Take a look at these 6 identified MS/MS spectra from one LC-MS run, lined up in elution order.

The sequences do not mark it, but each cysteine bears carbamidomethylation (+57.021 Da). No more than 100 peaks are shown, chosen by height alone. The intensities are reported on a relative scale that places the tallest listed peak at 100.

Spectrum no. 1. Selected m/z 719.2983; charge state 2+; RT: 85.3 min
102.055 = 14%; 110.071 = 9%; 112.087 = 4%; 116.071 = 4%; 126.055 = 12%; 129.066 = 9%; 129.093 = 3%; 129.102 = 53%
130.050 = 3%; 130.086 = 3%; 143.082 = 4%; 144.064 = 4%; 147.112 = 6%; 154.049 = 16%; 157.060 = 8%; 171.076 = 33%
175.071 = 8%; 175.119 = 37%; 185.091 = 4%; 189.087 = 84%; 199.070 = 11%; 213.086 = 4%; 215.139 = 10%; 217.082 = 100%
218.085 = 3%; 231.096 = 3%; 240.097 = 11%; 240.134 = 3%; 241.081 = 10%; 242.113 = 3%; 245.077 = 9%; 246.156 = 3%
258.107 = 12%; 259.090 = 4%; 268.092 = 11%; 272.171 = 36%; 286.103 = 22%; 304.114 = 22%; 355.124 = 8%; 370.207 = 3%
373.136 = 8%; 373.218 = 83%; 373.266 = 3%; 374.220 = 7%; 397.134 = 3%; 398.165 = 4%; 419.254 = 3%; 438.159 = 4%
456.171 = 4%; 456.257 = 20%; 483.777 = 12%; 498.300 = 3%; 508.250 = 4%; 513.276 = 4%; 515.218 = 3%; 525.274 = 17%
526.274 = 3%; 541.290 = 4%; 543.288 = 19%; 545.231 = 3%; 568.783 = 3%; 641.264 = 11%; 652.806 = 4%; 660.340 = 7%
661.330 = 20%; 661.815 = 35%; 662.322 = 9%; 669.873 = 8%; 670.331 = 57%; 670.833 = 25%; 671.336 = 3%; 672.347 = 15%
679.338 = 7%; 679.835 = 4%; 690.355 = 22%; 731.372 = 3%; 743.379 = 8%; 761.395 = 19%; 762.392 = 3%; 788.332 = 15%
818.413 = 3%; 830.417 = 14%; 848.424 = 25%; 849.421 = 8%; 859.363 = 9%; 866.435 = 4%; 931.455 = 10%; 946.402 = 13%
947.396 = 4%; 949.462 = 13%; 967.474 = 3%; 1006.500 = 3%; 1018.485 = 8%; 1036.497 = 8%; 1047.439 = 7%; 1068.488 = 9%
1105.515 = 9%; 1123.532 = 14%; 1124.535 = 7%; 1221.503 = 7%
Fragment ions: 175.12 -> y1, 373.22 -> y3, 641.26 -> y5, 788.33 -> y6, 859.36 -> y7, 946.40 -> y8, 1047.44 -> y9, 1221.50 -> y11, 217.08 -> b2, 304.11 -> b3, 456.26 -> y4-H3PO4, 543.29 -> y5-H3PO4, 690.36 -> y6-H3PO4, 761.40 -> y7-H3PO4, 848.42 -> y8-H3PO4, 515.22 -> y9-H2O^2, 1036.50 -> y10-H3PO4, 1123.53 -> y11-H3PO4, 199.07 -> b2-H2O, 286.10 -> b3-H2O, 373.14 -> b4-H2O, 189.09 -> a2, 157.06 -> internal-SS-H2O, 175.07 -> internal-SS, 102.06 -> imm. E, 112.09 -> imm. R-NH3, 218.09 -> b2 iso1, 374.22 -> y3 iso1, 762.39 -> y7-H3PO4 iso1, 849.42 -> y8-H3PO4 iso1, 1124.54 -> y11-H3PO4 iso1
Sequence: SESSTSAFST(ph)PTR
Posterior probability: 99%
PTMs: phosphorylation on T10
Precursor error: -0.0 ppm
Matched intensity: 49%
Cleavages seen: 9 of 12
Residues whose order the peaks leave open: S1-E2, S9-T10, P11-T12

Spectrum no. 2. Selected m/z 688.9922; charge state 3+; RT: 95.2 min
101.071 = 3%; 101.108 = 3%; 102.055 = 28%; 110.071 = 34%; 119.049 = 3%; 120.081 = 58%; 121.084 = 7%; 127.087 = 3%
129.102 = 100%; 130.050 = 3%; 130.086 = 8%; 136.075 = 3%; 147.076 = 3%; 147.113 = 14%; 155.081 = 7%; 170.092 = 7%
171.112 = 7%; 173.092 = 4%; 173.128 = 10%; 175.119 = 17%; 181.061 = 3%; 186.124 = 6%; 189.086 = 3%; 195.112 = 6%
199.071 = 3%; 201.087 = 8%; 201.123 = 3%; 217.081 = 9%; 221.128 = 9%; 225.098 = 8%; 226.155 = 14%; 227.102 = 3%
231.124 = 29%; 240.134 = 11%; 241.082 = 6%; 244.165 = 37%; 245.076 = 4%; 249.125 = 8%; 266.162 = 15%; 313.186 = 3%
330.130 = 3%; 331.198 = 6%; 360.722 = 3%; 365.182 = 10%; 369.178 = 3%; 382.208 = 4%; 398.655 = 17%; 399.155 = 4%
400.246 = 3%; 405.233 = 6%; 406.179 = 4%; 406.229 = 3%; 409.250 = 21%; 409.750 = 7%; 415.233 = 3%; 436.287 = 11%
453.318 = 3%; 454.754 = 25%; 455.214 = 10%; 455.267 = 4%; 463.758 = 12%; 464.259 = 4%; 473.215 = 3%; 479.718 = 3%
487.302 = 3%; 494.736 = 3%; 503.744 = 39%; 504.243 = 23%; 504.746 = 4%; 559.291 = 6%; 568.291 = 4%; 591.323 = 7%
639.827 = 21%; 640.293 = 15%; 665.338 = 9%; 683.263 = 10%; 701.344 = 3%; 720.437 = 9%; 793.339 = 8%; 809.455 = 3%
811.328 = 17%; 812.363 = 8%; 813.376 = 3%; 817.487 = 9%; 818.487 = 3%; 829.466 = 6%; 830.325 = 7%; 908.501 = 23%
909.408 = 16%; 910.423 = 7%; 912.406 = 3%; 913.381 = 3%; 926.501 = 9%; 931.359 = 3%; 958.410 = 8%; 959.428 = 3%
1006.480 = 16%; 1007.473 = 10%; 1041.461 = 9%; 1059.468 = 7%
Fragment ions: 147.11 -> y1, 244.17 -> y2, 812.36 -> y6, 909.41 -> y7, 455.21 -> y7^2, 1006.48 -> y8, 503.74 -> y8^2, 266.16 -> b2, 406.18 -> b7^2, 958.41 -> b8, 479.72 -> b8^2, 1059.47 -> b9, 129.10 -> y1-H2O, 130.09 -> y1-NH3, 226.16 -> y2-H2O, 313.19 -> y3-H3PO4, 473.22 -> y4-H3PO4, 406.23 -> y7-H3PO4^2, 908.50 -> y8-H3PO4, 454.75 -> y8-H3PO4^2, 494.74 -> y8-H2O^2, 793.34 -> b7-H2O, 1041.46 -> b9-H2O, 101.11 -> a1, 330.13 -> internal-EEA, 102.06 -> imm. E, 110.07 -> imm. H, 120.08 -> imm. F, 121.08 -> imm. F iso1, 504.24 -> y8^2 iso1, 504.75 -> y8^2 iso2
Sequence: KHSEEAEFTPPLKCS(ph)PK
Posterior probability: 90%
PTMs: phosphorylation on S15
Precursor error: +7.8 ppm
Matched intensity: 53%
Cleavages seen: 8 of 16
Residues whose order the peaks leave open: K1-H2, S3-E7, L12-S15

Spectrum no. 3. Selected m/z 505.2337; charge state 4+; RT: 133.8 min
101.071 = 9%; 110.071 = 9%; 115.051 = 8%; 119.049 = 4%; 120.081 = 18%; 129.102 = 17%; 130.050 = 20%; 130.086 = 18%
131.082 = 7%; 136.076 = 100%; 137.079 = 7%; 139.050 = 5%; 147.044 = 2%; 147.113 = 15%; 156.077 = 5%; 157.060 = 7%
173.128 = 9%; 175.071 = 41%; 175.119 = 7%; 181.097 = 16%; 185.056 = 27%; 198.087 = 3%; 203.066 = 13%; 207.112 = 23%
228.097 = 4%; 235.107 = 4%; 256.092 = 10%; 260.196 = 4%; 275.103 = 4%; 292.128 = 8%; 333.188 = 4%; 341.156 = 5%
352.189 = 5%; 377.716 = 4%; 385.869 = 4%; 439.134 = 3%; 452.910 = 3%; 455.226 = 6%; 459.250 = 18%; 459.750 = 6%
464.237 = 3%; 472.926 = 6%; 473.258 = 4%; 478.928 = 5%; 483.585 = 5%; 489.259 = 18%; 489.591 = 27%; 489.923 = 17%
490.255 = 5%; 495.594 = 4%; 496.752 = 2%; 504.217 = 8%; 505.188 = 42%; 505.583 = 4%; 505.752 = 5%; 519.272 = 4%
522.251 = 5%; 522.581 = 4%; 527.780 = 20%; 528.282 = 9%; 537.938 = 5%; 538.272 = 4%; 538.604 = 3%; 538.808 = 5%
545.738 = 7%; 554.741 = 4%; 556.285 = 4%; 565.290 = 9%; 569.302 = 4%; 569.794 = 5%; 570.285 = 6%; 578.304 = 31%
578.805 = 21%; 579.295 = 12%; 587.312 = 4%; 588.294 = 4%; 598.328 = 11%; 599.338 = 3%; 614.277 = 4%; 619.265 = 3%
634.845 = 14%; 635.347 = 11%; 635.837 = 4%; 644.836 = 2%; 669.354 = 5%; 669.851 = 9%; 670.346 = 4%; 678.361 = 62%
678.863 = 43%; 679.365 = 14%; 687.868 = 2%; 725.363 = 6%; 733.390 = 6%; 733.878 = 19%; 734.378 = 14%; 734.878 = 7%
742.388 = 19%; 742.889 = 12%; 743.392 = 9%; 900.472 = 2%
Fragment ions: 175.12 -> y1, 333.19 -> y3, 203.07 -> b2, 598.33 -> y6-H3PO4, 377.72 -> y7-H3PO4^2, 459.25 -> y8-H3PO4^2, 527.78 -> y9-H3PO4^2, 578.30 -> y10-H3PO4^2, 634.85 -> y11-H3PO4^2, 678.36 -> y12-H3PO4^2, 742.39 -> y13-H3PO4^2, 185.06 -> b2-H2O, 256.09 -> b3-H2O, 175.07 -> a2, 207.11 -> internal-AY-CO, 235.11 -> internal-AY, 292.13 -> internal-YQ, 101.07 -> imm. Q, 110.07 -> imm. H, 136.08 -> imm. Y, 137.08 -> imm. Y iso1, 459.75 -> y8-H3PO4^2 iso1, 528.28 -> y9-H3PO4^2 iso1, 578.81 -> y10-H3PO4^2 iso1, 635.35 -> y11-H3PO4^2 iso1, 678.86 -> y12-H3PO4^2 iso1, 679.37 -> y12-H3PO4^2 iso2, 742.89 -> y13-H3PO4^2 iso1, 743.39 -> y13-H3PO4^2 iso2
Sequence: DSAYQSITHYRPVS(ph)ASR
Posterior probability: 90%
Other contenders: DSAYQSITHYRPVSAS(ph)R, 10%
The fragments leave the site open.
PTMs: phosphorylation on S14
Precursor error: +0.1 ppm
Matched intensity: 52%
Cleavages seen: 3 of 16
Residues whose order the peaks leave open: D1-S2, A3-S14, A15-S16

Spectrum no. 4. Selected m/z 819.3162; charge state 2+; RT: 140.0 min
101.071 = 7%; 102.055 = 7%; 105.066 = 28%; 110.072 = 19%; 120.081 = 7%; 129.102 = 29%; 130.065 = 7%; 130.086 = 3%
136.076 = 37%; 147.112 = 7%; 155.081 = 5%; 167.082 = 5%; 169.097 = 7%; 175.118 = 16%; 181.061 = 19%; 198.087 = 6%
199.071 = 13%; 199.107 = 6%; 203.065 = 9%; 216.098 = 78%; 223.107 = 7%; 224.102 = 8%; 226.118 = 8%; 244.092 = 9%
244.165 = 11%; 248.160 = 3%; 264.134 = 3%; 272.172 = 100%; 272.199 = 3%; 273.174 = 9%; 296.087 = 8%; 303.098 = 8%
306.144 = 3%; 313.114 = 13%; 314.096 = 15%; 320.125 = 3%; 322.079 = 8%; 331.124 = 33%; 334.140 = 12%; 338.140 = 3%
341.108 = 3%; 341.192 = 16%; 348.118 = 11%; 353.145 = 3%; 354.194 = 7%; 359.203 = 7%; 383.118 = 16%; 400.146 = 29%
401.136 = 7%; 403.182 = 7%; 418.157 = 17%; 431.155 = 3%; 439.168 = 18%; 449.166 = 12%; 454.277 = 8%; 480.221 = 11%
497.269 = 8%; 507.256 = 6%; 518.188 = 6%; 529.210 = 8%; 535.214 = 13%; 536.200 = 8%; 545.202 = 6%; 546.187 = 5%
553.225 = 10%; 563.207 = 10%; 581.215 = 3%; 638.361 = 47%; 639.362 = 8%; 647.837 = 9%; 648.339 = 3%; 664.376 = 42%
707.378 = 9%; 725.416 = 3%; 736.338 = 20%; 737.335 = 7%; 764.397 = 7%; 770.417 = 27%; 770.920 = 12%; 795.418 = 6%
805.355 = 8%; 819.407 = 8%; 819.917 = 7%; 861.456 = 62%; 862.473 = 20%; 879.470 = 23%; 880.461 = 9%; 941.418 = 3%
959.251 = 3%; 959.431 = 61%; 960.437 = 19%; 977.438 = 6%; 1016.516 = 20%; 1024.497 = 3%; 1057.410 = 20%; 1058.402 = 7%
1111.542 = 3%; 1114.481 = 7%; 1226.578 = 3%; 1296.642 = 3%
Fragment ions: 175.12 -> y1, 272.17 -> y2, 439.17 -> y3, 736.34 -> y6, 1057.41 -> y9, 529.21 -> y9^2, 216.10 -> b2, 331.12 -> b3, 418.16 -> b4, 581.22 -> b5, 341.19 -> y3-H3PO4, 454.28 -> y4-H3PO4, 638.36 -> y6-H3PO4, 805.36 -> y7-H3PO4, 403.18 -> y7-H3PO4^2, 959.43 -> y9-H3PO4, 480.22 -> y9-H3PO4^2, 198.09 -> b2-H2O, 199.07 -> b2-NH3, 313.11 -> b3-H2O, 314.10 -> b3-NH3, 400.15 -> b4-H2O, 563.21 -> b5-H2O, 553.23 -> a5, 155.08 -> internal-PG, 203.07 -> internal-DS, 244.09 -> internal-QD, 322.08 -> internal-PGS(ph), 101.07 -> imm. Q, 136.08 -> imm. Y, 273.17 -> y2 iso1, 639.36 -> y6-H3PO4 iso1, 737.34 -> y6 iso1, 960.44 -> y9-H3PO4 iso1
Sequence: SQDSYPGS(ph)PSLS(ph)PR
Posterior probability: 99%
PTMs: phosphorylation on S8 and phosphorylation on S12
Precursor error: +0.4 ppm
Matched intensity: 51%
Cleavages seen: 8 of 13
Residues whose order the peaks leave open: S1-Q2, P6-S8, P9-L11

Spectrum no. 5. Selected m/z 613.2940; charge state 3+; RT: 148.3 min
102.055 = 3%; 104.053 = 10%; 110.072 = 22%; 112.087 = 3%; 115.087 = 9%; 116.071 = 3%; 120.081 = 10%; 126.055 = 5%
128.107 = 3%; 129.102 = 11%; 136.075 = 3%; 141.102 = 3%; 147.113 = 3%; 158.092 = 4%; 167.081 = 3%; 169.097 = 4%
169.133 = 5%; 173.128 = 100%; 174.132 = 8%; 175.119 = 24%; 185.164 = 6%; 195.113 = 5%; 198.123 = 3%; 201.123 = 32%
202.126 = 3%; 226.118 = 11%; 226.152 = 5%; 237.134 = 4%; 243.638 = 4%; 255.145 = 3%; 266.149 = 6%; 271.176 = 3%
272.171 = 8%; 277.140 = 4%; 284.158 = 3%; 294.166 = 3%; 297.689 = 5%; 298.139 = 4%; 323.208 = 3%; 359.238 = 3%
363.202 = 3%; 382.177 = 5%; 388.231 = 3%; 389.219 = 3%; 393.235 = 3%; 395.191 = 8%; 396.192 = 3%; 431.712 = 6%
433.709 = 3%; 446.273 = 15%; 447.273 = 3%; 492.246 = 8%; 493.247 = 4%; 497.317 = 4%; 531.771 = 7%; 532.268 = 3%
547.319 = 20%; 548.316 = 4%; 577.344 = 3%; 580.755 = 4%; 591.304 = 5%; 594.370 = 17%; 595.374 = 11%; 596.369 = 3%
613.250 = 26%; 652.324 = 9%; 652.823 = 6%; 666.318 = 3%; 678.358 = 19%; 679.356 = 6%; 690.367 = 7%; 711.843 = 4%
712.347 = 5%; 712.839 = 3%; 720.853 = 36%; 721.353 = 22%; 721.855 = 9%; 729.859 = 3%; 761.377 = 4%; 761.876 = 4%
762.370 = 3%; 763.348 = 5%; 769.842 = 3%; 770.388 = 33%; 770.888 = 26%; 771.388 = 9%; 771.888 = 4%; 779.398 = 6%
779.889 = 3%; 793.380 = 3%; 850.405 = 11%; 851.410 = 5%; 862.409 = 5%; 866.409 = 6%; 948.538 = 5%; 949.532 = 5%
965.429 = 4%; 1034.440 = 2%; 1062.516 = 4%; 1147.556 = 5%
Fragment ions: 175.12 -> y1, 359.24 -> y3, 446.27 -> y4, 547.32 -> y5, 678.36 -> y6, 793.38 -> y7, 850.41 -> y8, 965.43 -> y9, 769.84 -> y13^2, 201.12 -> b2, 580.76 -> b10^2, 158.09 -> y1-NH3, 271.18 -> y2-NH3, 652.32 -> y12-H3PO4^2, 720.85 -> y13-H3PO4^2, 770.39 -> y14-H3PO4^2, 388.23 -> b7-H3PO4^2, 1062.52 -> b10-H3PO4, 531.77 -> b10-H3PO4^2, 173.13 -> a2, 237.13 -> internal-VH, 294.17 -> internal-HR, 393.24 -> internal-VHR, 104.05 -> imm. M, 110.07 -> imm. H, 112.09 -> imm. R-NH3, 174.13 -> a2 iso1, 202.13 -> b2 iso1, 447.27 -> y4 iso1, 532.27 -> b10-H3PO4^2 iso1, 652.82 -> y12-H3PO4^2 iso1, 679.36 -> y6 iso1, 721.35 -> y13-H3PO4^2 iso1, 721.86 -> y13-H3PO4^2 iso2, 770.89 -> y14-H3PO4^2 iso1, 771.39 -> y14-H3PO4^2 iso2, 771.89 -> y14-H3PO4^2 iso3, 851.41 -> y8 iso1
Sequence: SLVHRLS(ph)DGDMTSALR
Posterior probability: 99%
PTMs: phosphorylation on S7
Precursor error: +2.6 ppm
Matched intensity: 60%
Cleavages seen: 10 of 15
Residues whose order the peaks leave open: S1-L2, H4-S7, A14-L15

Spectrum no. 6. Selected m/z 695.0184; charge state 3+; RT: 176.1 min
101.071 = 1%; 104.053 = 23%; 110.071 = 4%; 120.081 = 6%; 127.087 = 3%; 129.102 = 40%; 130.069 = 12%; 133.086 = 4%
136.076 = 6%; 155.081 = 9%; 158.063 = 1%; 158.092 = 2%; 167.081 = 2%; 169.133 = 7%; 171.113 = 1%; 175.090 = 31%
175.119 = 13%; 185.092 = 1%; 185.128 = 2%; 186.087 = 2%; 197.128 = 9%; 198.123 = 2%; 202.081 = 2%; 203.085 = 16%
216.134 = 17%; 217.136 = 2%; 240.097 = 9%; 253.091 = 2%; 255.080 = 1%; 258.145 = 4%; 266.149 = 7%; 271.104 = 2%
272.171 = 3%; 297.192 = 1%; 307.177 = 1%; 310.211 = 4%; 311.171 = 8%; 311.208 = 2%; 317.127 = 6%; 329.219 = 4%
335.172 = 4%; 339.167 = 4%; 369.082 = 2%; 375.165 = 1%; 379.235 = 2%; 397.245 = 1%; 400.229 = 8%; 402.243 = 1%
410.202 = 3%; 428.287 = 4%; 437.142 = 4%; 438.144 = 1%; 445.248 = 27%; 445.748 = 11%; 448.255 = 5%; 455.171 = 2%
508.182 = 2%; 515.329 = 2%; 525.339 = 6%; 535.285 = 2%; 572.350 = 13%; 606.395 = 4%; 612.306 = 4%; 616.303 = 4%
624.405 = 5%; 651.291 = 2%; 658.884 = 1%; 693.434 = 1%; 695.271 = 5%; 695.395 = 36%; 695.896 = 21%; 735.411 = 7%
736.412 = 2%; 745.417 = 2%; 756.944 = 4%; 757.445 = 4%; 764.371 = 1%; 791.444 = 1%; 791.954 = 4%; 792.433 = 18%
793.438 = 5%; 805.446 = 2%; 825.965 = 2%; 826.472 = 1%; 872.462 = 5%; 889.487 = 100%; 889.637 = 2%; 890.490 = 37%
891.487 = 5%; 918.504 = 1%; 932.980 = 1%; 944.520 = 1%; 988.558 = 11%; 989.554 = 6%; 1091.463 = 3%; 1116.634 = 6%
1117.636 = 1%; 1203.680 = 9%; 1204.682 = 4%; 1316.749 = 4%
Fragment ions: 175.12 -> y1, 402.24 -> y3, 515.33 -> y4, 572.35 -> y5, 735.41 -> y6, 792.43 -> y7, 889.49 -> y8, 445.25 -> y8^2, 988.56 -> y9, 1116.63 -> y10, 1203.68 -> y11, 1316.75 -> y12, 658.88 -> y12^2, 756.94 -> y14^2, 203.09 -> b2, 317.13 -> b3, 158.09 -> y1-NH3, 872.46 -> y8-NH3, 175.09 -> a2, 127.09 -> internal-PG-CO, 155.08 -> internal-PG, 169.13 -> internal-PV-CO, 171.11 -> internal-GL, 186.09 -> internal-AN, 197.13 -> internal-PV, 198.12 -> internal-SK-H2O, 202.08 -> internal-NS, 216.13 -> internal-SK, 310.21 -> internal-PVL, 311.21 -> internal-LSK-H2O, 329.22 -> internal-LSK, 369.08 -> internal-NSS(ph), 375.17 -> internal-PGYG, 397.25 -> internal-PVLS, 428.29 -> internal-VLSK, 525.34 -> internal-PVLSK, 616.30 -> internal-PGYGLQ, 624.41 -> internal-PVLSKV, 101.07 -> imm. Q, 104.05 -> imm. M, 136.08 -> imm. Y, 217.14 -> internal-SK iso1, 445.75 -> y8^2 iso1, 736.41 -> y6 iso1, 757.45 -> y14^2 iso1, 793.44 -> y7 iso1, 890.49 -> y8 iso1, 891.49 -> y8 iso2, 989.55 -> y9 iso1, 1117.64 -> y10 iso1, 1204.68 -> y11 iso1
Sequence: MANSS(ph)PVLSKVPGYGLQVR
Posterior probability: 95%
PTMs: phosphorylation on S5
Precursor error: +0.0 ppm
Matched intensity: 66%
Cleavages seen: 14 of 18
Residues whose order the peaks leave open: M1-A2, S4-S5, P6-V7, Q17-V18

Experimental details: organism=Homo sapiens. Recorded for this sample: health: multiple myeloma; strain: AMO-1; extract: phosphopeptide enrichment (Fe3+-IMAC). Protease used: trypsin. For these measurements the instrument was Q Exactive Plus and fragmentation was done by HCD.